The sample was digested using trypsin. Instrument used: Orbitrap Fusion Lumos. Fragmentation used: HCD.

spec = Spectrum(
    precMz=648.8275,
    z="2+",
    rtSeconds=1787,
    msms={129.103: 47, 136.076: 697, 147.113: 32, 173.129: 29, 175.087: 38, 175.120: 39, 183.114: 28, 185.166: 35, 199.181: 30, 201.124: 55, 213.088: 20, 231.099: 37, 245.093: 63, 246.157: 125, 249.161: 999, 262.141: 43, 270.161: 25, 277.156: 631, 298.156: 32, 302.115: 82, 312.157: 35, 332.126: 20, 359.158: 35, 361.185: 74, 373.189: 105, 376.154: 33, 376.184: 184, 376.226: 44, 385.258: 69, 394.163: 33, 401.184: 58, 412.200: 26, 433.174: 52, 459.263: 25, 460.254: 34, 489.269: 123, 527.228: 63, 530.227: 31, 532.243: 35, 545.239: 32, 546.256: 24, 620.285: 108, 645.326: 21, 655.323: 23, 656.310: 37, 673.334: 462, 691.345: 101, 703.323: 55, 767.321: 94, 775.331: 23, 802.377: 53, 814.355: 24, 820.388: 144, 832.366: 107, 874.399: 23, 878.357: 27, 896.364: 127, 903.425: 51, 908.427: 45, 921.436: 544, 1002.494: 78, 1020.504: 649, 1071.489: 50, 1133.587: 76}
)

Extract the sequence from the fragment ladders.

The neutral mass is 1295.640 Da for the 2+ precursor at m/z 648.8275.

The y ladder begins at 19.018 (water plus a proton) and is read from the C-terminus:
y1 147.113: +128.095 = K
y2 262.141: +115.028 = D
y3 376.184: +114.043 = N
y4 489.269: +113.085 = L/I
y? 691.345: +202.076 = a gap (could be A + M, or D + S, or T + T, in either order)
y? 820.388: +129.043 = E
y? 921.436: +101.048 = T
y? 1020.504: +99.068 = V
y? 1133.587: +113.083 = L/I
Delta mass, final y ion to intact peptide (MH+): 163.06 = Y

The b ions, taken from the N-terminus, build up from a proton (1.007):
b2 277.156: +276.149 = a gap (could be L/I + Y, in either order)
b3 376.226: +99.070 = V

The steps fix YLVTE[gap 202.076]LNDK, where a mass stands for residues that they leave open. Mass does not tell L from I, so L stands for either.

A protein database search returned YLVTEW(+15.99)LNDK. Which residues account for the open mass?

The gap of 202.076 is W(+15.99), calculated 202.074.
The peptide's calculated mass is 1295.640 Da.

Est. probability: 0.90
Ion assignments:
- 249.161: a(2)
- 136.076: imm(Y)
- 1020.504: y(8)
- 277.156: b(2)
- 921.436: y(7)
- 673.334: y(5)-H2O
- 376.184: y(3)
- 820.388: y(6)
- 489.269: y(4)
- 691.345: y(5)
- 1002.494: y(8)-H2O
- 1133.587: y(9)
- 201.124: int. VT
- 802.377: y(6)-H2O
- 433.174: int. TEW(+15.99)
- 903.425: y(7)-H2O
- 129.103: y(1)-H2O
- 376.226: b(3)
- 262.141: y(2)
- 231.099: int. TE
- 359.158: y(3)-NH3
- 532.243: int. VTEW(+15.99)
- 545.239: int. W(+15.99)LND
- 147.113: y(1)
- 173.129: int. VT-CO
- 183.114: int. VT-H2O
- 459.263: b(4)-H2O
- 546.256: int. TEW(+15.99)L
- 332.126: int. EW(+15.99)
- 213.088: int. TE-H2O